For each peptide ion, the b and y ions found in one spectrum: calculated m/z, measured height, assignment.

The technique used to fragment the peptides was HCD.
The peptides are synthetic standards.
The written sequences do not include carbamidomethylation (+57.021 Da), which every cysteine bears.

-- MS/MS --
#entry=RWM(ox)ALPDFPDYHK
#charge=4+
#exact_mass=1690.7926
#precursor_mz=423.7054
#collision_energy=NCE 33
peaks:
(147.113 12) [y1]
(224.121 5) [y3^2+]
(245.615 66) [b3^2+]
(281.134 4) [b4^2+]
(284.172 22) [y2]
(330.161 5) [y5^2+]
(340.159 3) [y8^3+]
(343.188 12) [b2]
(403.695 3) [y6^2+]
(447.235 21) [y3]
(490.223 47) [b3]
(509.735 18) [y8^2+]
(561.260 100) [b4]
(562.262 34) [y4]
(659.315 41) [y5]
(674.344 3) [b5]
(806.383 23) [y6]
(921.410 16) [y7]

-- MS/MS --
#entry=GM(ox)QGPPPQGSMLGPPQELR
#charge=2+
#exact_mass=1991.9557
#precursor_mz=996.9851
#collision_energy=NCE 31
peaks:
(175.119 10) [y1]
(288.203 10) [y2]
(333.123 2) [b3]
(390.144 9) [b4]
(417.246 3) [y3]
(584.250 4) [b6]
(642.357 7) [y5]
(705.364 11) [y13^2+]
(739.410 38) [y6]
(753.890 40) [y14^2+]
(796.431 51) [y7]
(802.417 100) [y15^2+]
(830.927 22) [y16^2+]
(909.515 18) [y8]
(1040.556 13) [y9]
(1084.455 3) [b11]
(1127.588 11) [y10]
(1184.609 24) [y11]
(1312.668 3) [y12]
(1409.721 21) [y13]
(1506.773 23) [y14]
(1603.826 7) [y15]

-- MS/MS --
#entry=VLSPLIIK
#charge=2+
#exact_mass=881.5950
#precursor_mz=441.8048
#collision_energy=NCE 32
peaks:
(147.113 20) [y1]
(213.160 65) [b2]
(260.197 36) [y2]
(292.213 20) [y5^2+]
(300.192 7) [b3]
(335.729 3) [y6^2+]
(373.281 33) [y3]
(486.365 11) [y4]
(583.418 43) [y5]
(670.450 100) [y6]
(783.534 23) [y7]

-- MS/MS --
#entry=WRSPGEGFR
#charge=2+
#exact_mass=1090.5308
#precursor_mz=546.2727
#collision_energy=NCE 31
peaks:
(175.119 46) [y1]
(322.187 2) [y2]
(331.666 3) [y6^2+]
(343.188 32) [b2]
(379.209 51) [y3]
(385.683 2) [b7^2+]
(430.220 15) [b3]
(453.233 14) [y8^2+]
(565.273 8) [y5]
(584.294 7) [b5]
(662.326 52) [y6]
(713.337 48) [b6]
(749.358 100) [y7]
(770.358 24) [b7]
(917.426 25) [b8]

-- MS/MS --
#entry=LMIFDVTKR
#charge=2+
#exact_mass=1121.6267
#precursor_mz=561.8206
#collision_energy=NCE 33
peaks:
(175.119 23) [y1]
(245.132 74) [b2]
(303.214 3) [y2]
(309.682 1) [y5^2+]
(358.216 9) [b3]
(383.216 15) [y6^2+]
(404.262 9) [y3]
(439.758 37) [y7^2+]
(503.330 25) [y4]
(505.284 22) [b4]
(618.357 44) [y5]
(765.425 100) [y6]
(878.509 85) [y7]
(1009.550 12) [y8]

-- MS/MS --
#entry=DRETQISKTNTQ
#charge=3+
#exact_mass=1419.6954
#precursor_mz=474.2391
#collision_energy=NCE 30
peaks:
(147.076 44) [y1]
(248.124 11) [y2]
(272.135 6) [b2]
(315.646 8) [b5^2+]
(401.178 10) [b3]
(463.215 6) [y4]
(502.226 30) [b4]
(530.275 4) [b9^2+]
(587.297 20) [b10^2+]
(591.310 11) [y5]
(630.284 100) [b5]
(637.820 13) [b11^2+]
(678.342 62) [y6]
(743.368 22) [b6]
(791.426 16) [y7]
(830.400 13) [b7]
(958.495 5) [b8]

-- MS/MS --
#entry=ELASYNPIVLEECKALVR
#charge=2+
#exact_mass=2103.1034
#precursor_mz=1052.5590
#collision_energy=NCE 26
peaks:
(175.119 7) [y1]
(243.134 3) [b2]
(274.187 4) [y2]
(314.171 3) [b3]
(387.271 5) [y3]
(401.203 4) [b4]
(458.309 5) [y4]
(564.266 5) [b5]
(586.404 3) [y5]
(678.309 12) [b6]
(713.908 27) [y12^2+]
(746.434 4) [y6]
(770.929 34) [y13^2+]
(852.461 17) [y14^2+]
(875.477 9) [y7]
(888.446 4) [b8]
(895.977 25) [y15^2+]
(931.496 23) [y16^2+]
(987.515 8) [b9]
(988.038 7) [y17^2+]
(1004.519 28) [y8]
(1100.599 2) [b10]
(1117.603 46) [y9]
(1216.672 26) [y10]
(1329.756 12) [y11]
(1426.809 100) [y12]
(1540.852 34) [y13]
(1703.915 9) [y14]
(1717.847 4) [b15]
(1790.947 5) [y15]
(1861.984 2) [y16]
(1929.999 3) [b17]

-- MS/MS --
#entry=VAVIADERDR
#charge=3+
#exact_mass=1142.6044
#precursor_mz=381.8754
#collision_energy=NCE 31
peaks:
(171.113 40) [b2]
(175.119 30) [y1]
(223.627 10) [y3^2+]
(270.181 4) [b3]
(288.148 94) [y4^2+]
(290.146 6) [y2]
(345.662 7) [y5^2+]
(381.180 26) [y6^2+]
(437.723 75) [y7^2+]
(446.247 2) [y3]
(487.257 96) [y8^2+]
(522.775 100) [y9^2+]
(575.290 5) [y4]
(690.317 4) [y5]
(761.354 10) [y6]
(874.438 3) [y7]

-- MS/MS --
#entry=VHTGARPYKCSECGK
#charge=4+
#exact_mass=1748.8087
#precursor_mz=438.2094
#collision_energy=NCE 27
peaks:
(147.113 4) [y1]
(204.134 4) [y2]
(237.135 39) [b2]
(311.675 4) [b6^2+]
(338.182 4) [b3]
(364.165 9) [y3]
(370.639 9) [y6^2+]
(390.866 2) [b10^3+]
(471.552 9) [y12^3+]
(493.208 4) [y4]
(505.234 100) [y13^3+]
(505.780 2) [b9^2+]
(535.242 6) [b14^3+]
(550.921 50) [y14^3+]
(564.744 6) [y9^2+]
(580.240 15) [y5]
(678.313 4) [y11^2+]
(706.824 11) [y12^2+]
(740.270 7) [y6]
(757.348 6) [y13^2+]

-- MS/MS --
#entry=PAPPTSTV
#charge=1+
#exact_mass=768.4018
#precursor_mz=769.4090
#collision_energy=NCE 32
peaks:
(169.097 4) [b2]
(266.150 2) [b3]
(504.266 8) [y5]
(551.282 1) [b6]
(601.319 100) [y6]
(672.356 2) [y7]

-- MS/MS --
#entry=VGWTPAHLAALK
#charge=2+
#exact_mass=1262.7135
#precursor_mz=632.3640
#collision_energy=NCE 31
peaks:
(147.113 12) [y1]
(157.097 5) [b2]
(260.197 5) [y2]
(326.711 2) [y6^2+]
(331.234 4) [y3]
(343.176 20) [b3]
(362.229 2) [y7^2+]
(402.271 8) [y4]
(410.756 28) [y8^2+]
(444.224 17) [b4]
(461.279 21) [y9^2+]
(515.355 6) [y5]
(554.319 5) [y10^2+]
(582.830 16) [y11^2+]
(652.414 9) [y6]
(723.451 6) [y7]
(749.373 1) [b7]
(820.504 100) [y8]
(862.457 1) [b8]
(921.552 23) [y9]
(933.494 2) [b9]
(1004.531 5) [b10]
(1107.631 2) [y10]
(1117.615 4) [b11]
(1164.652 4) [y11]

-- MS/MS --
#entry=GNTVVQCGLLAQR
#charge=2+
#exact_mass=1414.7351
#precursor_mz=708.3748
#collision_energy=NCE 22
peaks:
(172.072 4) [b2]
(175.119 9) [y1]
(273.119 20) [b3]
(303.178 20) [y2]
(372.188 33) [b4]
(374.215 38) [y3]
(471.256 22) [b5]
(473.250 6) [y8^2+]
(487.299 24) [y4]
(522.785 11) [y9^2+]
(572.319 9) [y10^2+]
(599.315 9) [b6]
(600.383 4) [y5]
(622.843 17) [y11^2+]
(657.404 24) [y6]
(759.345 9) [b7]
(817.435 47) [y7]
(929.451 9) [b9]
(945.493 86) [y8]
(1042.535 16) [b10]
(1044.562 100) [y9]
(1113.572 8) [b11]
(1143.630 12) [y10]
(1241.631 4) [b12]
(1244.678 1) [y11]